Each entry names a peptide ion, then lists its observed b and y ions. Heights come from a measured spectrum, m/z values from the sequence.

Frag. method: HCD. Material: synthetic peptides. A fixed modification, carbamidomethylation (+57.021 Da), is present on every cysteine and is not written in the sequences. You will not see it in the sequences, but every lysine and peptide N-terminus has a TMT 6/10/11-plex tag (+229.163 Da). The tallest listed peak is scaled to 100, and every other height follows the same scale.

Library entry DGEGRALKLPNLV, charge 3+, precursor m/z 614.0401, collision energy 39
[118.086, 14] (y1)
[231.170, 42] (y2)
[345.197, 100] (b1)
[372.696, 61] (b5(2+))
[402.219, 23] (b2)
[408.214, 8] (b6(2+))
[442.266, 48] (y4)
[464.756, 8] (b7(2+))
[531.261, 92] (b3)
[555.350, 9] (y5)
[588.283, 20] (b4)
[643.385, 22] (b8(2+))
[655.430, 47] (y10(2+))
[699.927, 12] (b9(2+))
[744.384, 6] (b5)
[748.462, 56] (y12(2+))
[805.475, 25] (b11(2+))
[928.505, 14] (b7)
[1025.692, 2] (y7)
[1096.729, 3] (y8)

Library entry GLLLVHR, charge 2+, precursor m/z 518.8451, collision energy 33
[175.119, 100] (y1)
[287.192, 7] (b1)
[312.178, 8] (y2)
[400.276, 10] (b2)
[411.246, 3] (y3)
[431.789, 11] (b6(2+))
[513.360, 23] (b3)
[524.330, 5] (y4)
[626.444, 45] (b4)
[637.414, 8] (y5)
[725.512, 52] (b5)
[750.498, 4] (y6)
[862.571, 20] (b6)

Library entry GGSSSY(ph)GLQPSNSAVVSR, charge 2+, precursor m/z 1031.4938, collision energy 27
[175.119, 16] (y1)
[262.151, 26] (y2)
[287.192, 13] (b1)
[361.219, 26] (y3)
[431.245, 13] (b3)
[460.288, 11] (y4)
[518.277, 10] (b4)
[531.325, 8] (y5)
[605.309, 5] (b5)
[618.357, 7] (y6)
[732.400, 8] (y7)
[848.339, 8] (b6)
[916.485, 100] (y9)
[1018.444, 23] (b8)
[1044.543, 17] (y10)
[1146.503, 85] (b9)
[1214.649, 6] (y12)
[1701.768, 10] (b15)
[1800.837, 7] (b16)